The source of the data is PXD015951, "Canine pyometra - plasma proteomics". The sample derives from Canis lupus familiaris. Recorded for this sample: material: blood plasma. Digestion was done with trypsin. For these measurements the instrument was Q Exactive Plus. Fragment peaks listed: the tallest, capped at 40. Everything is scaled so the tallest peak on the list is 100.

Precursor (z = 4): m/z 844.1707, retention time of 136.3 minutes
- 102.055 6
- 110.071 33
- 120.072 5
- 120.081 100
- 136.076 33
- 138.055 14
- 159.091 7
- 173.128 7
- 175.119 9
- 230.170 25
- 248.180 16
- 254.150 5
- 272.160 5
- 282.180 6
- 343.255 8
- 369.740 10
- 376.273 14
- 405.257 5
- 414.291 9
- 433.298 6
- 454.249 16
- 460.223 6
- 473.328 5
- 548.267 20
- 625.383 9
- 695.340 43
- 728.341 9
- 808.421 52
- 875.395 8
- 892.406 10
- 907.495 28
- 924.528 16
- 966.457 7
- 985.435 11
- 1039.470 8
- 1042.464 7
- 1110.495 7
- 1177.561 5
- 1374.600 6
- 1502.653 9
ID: (tmt)-C(cam)SAFLVLSALLTDNHGATYAFSGSHYWR
Confidence: 0.90
PTMs: a TMT 6/10/11-plex tag on the N-terminus and carbamidomethylation on C1
Theoretical neutral mass: 3372.6553 Da
Precursor error: -0.5 ppm
Share of listed intensity explained: 70%
Bond coverage: 12 of 27
Precursor neutral mass: 3372.654 Da
Residues whose order the peaks leave open: C1-A3, S8-L11, T12-H15, G16-A17, T18-Y19, S22-W27
Annotation:
- 102.055 6 n/a
- 110.071 33 imm. H
- 120.072 5 n/a
- 120.081 100 imm. F
- 136.076 33 imm. Y
- 138.055 14 n/a
- 159.091 7 imm. W
- 173.128 7 n/a
- 175.119 9 y1+
- 230.170 25 whole tag
- 248.180 16 n/a
- 254.150 5 int LSA-H2O
- 272.160 5 int LSA
- 282.180 6 n/a
- 343.255 8 n/a
- 369.740 10 n/a
- 376.273 14 n/a
- 405.257 5 n/a
- 414.291 9 n/a
- 433.298 6 n/a
- 454.249 16 n/a
- 460.223 6 n/a
- 473.328 5 n/a
- 548.267 20 b3+
- 625.383 9 n/a
- 695.340 43 b4+
- 728.341 9 n/a
- 808.421 52 b5+
- 875.395 8 y7-NH3+
- 892.406 10 y7+
- 907.495 28 b6+
- 924.528 16 n/a
- 966.457 7 n/a
- 985.435 11 y17++
- 1039.470 8 y8+
- 1042.464 7 n/a
- 1110.495 7 y9+
- 1177.561 5 y21++
- 1374.600 6 y11+
- 1502.653 9 y13+